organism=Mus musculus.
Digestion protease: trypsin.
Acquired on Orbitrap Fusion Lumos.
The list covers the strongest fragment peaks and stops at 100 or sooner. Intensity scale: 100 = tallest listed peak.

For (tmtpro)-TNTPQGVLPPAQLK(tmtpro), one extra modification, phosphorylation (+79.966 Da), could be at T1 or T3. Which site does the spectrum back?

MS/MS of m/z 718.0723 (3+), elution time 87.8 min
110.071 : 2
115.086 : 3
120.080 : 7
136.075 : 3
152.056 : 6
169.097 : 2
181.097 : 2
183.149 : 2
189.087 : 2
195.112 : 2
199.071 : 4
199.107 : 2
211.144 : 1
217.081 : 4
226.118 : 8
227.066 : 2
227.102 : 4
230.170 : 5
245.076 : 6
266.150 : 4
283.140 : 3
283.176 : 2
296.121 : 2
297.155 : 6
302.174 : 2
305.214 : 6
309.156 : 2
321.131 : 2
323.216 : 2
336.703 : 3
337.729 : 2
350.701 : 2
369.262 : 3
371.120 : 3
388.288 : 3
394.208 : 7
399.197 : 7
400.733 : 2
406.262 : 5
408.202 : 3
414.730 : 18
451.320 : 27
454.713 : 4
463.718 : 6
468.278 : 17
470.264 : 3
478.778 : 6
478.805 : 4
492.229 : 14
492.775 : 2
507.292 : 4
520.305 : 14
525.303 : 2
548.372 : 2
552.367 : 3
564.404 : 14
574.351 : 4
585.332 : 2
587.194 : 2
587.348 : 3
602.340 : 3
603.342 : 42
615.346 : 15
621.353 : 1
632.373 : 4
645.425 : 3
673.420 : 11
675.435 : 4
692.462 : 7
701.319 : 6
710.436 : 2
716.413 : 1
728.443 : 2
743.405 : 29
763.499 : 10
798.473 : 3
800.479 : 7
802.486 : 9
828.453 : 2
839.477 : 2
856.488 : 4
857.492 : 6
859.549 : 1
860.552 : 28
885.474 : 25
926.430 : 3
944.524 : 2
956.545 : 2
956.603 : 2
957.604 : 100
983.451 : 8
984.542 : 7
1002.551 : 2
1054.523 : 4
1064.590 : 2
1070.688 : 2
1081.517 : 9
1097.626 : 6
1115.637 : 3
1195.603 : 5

The peptide is (tmtpro)-TNT(ph)PQGVLPPAQLK(tmtpro); the site is T3. When tested against b1 at 406.262 and b2 at 520.305, the placement at T3 holds and the placement at T1 does not.

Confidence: very high
Explained peaks: y1 at 451.320, y2 at 564.404, y3 at 692.462, y4 at 763.499, y5 at 860.552, y6 at 957.604, y7 at 1070.688, b1 at 406.262, b2 at 520.305, b3 at 701.319, b5 at 926.430, b6 at 983.451, b8 at 1195.603, y3-NH3 at 675.435, b3-H3PO4 at 603.342, b5-H3PO4 at 828.453, b6-H3PO4 at 885.474, b7-H3PO4 at 984.542, b8-H3PO4 at 1097.626, PA internal at 169.097, LP-CO internal at 183.149, PP internal at 195.112, LP internal at 211.144, PQ internal at 226.118, PPA internal at 266.150, PQG internal at 283.140, PAQ internal at 297.155, PPAQ internal at 394.208, PPAQL internal at 507.292, intact tag at 305.214